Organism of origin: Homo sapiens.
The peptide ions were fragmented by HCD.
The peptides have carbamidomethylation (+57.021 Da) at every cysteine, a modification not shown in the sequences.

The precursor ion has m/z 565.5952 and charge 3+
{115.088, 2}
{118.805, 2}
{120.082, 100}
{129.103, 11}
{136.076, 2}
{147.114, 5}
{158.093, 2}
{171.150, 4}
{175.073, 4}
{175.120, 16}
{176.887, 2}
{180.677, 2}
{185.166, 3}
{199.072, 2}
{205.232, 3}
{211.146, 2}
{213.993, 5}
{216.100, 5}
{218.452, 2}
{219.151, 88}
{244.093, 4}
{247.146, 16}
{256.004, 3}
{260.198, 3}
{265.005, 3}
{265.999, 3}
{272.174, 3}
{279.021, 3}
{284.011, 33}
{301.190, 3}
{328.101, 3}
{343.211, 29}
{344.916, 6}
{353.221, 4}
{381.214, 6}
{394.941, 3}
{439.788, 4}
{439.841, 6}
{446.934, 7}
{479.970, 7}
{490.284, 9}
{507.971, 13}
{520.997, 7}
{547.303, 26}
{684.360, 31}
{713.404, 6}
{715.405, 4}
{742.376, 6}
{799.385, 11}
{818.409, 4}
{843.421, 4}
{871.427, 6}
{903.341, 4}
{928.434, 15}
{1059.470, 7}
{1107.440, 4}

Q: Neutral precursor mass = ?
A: First m/z − 1.00728, then × 3: 1693.764 Da.

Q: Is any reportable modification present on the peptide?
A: Negative.

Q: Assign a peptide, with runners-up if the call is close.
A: FVSSSQMEDHGFPAR, almost certain, 99%

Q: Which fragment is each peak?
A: 120.082: F immonium; 158.093: y1-17; 175.073: internal SS; 175.120: y1; 216.100: internal SQ; 219.151: a2; 247.146: b2; 343.211: y3; 490.284: y4; 547.303: y5; 684.360: y6; 799.385: y7; 928.434: y8; 1059.470: y9

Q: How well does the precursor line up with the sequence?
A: By calculation the m/z is 565.5912, which means an error of +7.0 ppm.

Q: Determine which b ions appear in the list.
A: b2.

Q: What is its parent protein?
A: Uncharacterized protein C10orf55 (C10orf55, Q5SWW7), residues 74 to 88.